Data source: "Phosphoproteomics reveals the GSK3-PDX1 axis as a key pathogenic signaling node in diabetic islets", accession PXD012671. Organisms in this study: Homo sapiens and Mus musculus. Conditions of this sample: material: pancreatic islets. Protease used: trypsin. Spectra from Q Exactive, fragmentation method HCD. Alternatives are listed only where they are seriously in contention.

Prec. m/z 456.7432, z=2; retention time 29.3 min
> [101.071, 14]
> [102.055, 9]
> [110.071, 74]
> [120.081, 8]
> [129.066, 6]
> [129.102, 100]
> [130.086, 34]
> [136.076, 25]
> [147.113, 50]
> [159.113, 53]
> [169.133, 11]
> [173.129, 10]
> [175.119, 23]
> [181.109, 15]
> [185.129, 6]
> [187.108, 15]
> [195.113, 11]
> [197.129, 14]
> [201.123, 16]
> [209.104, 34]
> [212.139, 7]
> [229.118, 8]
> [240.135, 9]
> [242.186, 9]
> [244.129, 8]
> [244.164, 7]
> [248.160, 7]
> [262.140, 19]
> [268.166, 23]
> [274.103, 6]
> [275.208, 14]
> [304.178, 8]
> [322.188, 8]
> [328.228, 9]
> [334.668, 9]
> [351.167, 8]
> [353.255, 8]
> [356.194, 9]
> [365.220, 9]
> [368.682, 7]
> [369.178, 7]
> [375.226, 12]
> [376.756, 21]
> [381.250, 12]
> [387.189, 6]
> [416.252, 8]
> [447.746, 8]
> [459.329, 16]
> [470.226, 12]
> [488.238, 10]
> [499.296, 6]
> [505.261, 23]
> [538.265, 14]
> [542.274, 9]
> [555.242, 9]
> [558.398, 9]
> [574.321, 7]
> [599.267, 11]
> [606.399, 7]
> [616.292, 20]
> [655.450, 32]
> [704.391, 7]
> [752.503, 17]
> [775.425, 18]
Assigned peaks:
| m/z | ion |
|---|---|
| 147.113 | y1 +K |
| 262.140 | y2 +D |
| 375.226 | y3 +I |
| 229.118 | b2 +ID |
| 538.265 | b5 +THA |
| 129.102 | y1-H2O |
| 130.086 | y1-NH3 |
| 244.129 | y2-H2O |
| 201.123 | a2 |
| 322.188 | internal HAI |
| 110.071 | imm H |
Leading candidate: IDTHAIDK
Posterior probability: 70%
Other possibilities: other (30%)
Probable second peptide in the scan: KEETQPPVALKK, charge 3, m/z 456.60; its peaks: y2 275.208, b3 387.189, y4 459.329, b4 488.238, y5 558.398, b5 616.292, y6 655.450, y7 752.503